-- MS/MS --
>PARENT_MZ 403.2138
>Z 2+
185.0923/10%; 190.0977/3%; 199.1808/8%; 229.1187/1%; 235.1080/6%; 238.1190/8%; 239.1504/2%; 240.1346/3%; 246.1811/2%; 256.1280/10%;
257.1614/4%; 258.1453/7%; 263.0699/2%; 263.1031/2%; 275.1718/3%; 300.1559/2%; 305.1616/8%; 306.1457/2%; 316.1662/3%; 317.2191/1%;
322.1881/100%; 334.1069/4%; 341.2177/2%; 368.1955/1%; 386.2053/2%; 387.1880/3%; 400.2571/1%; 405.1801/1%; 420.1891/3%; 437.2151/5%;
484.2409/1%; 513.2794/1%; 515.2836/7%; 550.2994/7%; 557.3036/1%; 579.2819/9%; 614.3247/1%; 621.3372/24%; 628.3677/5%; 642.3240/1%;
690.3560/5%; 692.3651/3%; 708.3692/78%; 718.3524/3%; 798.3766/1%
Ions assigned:
322.19 y2+
437.22 y3+
550.30 y4+
621.34 y5+
708.37 y6+
185.09 b2+
256.13 b3+
484.24 b5+
305.16 y2-NH3+
420.19 y3-NH3+
690.36 y6-H2O+
238.12 b3-H2O+
229.12 int ID
235.11 int DF-CO
263.10 int DF
300.16 int AID
387.19 int SAID
Putative IDs:
* PSAIDFR (prob. 0.99)
Modifications: none
Explained intensity: 77%
Bond coverage: 5 of 6
From protein: tRNA-aminoacylation cofactor ARC1 (ARC1, P46672)
Location: 206-212
Precursor neutral mass: 804.413 Da
Stretches of unproven order: F6-R7

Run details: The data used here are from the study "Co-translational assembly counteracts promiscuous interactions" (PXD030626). The biological source of the sample is Saccharomyces cerevisiae. Protein digestion was performed with trypsin. Note that the instrument was Orbitrap Fusion Lumos. Note that fragments of known charge are reported as if singly charged.